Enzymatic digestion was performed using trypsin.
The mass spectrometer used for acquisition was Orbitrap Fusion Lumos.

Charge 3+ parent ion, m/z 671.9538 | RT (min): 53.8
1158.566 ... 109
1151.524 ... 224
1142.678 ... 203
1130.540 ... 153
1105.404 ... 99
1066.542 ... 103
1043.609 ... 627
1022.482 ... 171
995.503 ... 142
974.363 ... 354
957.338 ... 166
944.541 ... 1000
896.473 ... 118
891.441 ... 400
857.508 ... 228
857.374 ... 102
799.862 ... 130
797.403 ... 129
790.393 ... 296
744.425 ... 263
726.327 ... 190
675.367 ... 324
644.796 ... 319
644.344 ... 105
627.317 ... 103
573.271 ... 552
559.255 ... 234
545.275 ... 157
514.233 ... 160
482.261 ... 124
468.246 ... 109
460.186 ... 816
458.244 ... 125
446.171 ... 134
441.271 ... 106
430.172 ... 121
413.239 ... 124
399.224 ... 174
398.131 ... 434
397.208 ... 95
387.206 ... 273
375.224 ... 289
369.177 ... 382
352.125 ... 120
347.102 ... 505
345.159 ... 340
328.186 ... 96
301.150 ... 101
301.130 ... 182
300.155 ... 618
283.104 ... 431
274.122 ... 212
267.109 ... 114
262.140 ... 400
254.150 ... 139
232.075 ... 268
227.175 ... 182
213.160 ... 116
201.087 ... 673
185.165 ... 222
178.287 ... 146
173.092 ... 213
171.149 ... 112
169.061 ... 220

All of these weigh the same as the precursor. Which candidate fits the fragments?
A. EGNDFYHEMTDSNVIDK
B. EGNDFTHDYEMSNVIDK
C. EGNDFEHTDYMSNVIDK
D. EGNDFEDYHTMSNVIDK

Which one? A, EGNDFYHEMTDSNVIDK.

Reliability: 0.99
Fragment ions:
b2-H2O: 169.061
y2: 262.140
b3-H2O: 283.104
internal SNV: 301.150
internal VID: 328.186
y3: 375.224
b4-H2O: 398.131
internal YHE: 430.172
y11^2+: 644.796
y6: 675.367
y12^2+: 726.327
y7: 790.393
y13^2+: 799.862
y14^2+: 857.374
y8: 891.441
b8-H2O: 974.363
y9: 1022.482
b9-H2O: 1105.404
y10: 1151.524